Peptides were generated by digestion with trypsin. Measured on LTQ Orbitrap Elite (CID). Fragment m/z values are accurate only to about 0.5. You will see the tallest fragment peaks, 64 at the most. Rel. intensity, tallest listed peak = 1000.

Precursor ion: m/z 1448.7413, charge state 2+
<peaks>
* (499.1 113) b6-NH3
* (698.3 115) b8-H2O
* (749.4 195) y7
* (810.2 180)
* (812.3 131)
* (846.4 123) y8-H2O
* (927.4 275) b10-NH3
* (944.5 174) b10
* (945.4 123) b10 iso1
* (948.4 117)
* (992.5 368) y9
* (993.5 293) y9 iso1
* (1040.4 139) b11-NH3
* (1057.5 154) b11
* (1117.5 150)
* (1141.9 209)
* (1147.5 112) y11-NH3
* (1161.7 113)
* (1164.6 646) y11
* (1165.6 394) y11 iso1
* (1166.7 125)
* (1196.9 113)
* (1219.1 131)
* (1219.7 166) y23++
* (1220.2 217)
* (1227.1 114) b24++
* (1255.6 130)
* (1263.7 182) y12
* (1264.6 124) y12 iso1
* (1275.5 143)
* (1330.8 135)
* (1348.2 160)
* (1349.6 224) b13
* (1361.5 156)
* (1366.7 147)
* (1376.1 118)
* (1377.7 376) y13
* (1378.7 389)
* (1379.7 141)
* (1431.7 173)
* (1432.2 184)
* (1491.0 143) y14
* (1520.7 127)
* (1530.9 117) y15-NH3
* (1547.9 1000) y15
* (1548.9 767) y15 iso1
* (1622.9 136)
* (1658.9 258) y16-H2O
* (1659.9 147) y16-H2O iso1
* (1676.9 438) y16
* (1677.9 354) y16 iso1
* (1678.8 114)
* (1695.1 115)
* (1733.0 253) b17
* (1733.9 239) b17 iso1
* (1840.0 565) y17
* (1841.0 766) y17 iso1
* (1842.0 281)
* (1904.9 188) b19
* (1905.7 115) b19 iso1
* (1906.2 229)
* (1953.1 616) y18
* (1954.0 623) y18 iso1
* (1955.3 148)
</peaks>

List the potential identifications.
AMNAAGVTEVIYEGINVGDKDFSALIAK
Estimated confidence: 0.99
Also possible: none in contention

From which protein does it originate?
Branched chain amino acid ABC transporter substrate-binding protein (BA011_14875, A0A1B1CB12, Rhizobium leguminosarum), residues 183 to 210; the same sequence is also encoded elsewhere (other genes: 8).